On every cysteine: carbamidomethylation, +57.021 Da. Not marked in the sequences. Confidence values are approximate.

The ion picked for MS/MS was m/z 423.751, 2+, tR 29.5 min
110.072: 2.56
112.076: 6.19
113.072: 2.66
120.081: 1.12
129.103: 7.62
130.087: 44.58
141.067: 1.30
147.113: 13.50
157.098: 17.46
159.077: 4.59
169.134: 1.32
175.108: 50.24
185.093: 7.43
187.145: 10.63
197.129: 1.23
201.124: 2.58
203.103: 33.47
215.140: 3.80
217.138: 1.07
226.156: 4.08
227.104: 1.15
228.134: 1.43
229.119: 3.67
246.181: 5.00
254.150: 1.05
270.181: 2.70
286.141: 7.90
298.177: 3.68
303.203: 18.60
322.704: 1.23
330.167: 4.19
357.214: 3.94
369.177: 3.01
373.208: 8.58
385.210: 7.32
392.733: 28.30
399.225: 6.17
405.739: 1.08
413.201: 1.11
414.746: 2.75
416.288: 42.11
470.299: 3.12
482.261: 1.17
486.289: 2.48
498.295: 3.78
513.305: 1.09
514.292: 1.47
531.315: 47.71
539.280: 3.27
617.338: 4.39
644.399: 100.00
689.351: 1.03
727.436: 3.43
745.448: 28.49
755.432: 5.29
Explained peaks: 147.113 (y1+); 246.181 (y2+); 303.203 (y3+); 416.288 (y4+); 531.315 (y5+); 644.399 (y6+); 322.704 (y6++); 745.448 (y7+); 203.103 (b2+); 129.103 (y1-H2O+); 130.087 (y1-NH3+); 513.305 (y5-H2O+); 514.292 (y5-NH3+); 727.436 (y7-H2O+); 185.093 (b2-H2O+); 298.177 (b3-H2O+); 413.201 (b4-H2O+); 175.108 (a2+); 414.746 (precursor-H2O++); 157.098 (internal GV); 187.145 (internal TI-CO); 197.129 (internal TI-H2O); 201.124 (internal ID-CO); 215.140 (internal TI); 229.119 (internal ID); 270.181 (internal IGV); 286.141 (internal DIG); 330.167 (internal TID); 385.210 (internal DIGV); 399.225 (internal IDIG)
Peptide candidates:
* TTIDIGVK 99%
Chemical formula: C37H67N9O13; Share of listed intensity explained: 83%; Protein: Calponin-3 (CNN3, Q15417); Protein positions: 136-143

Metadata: The sample was obtained from Homo sapiens. Dissociation method: HCD.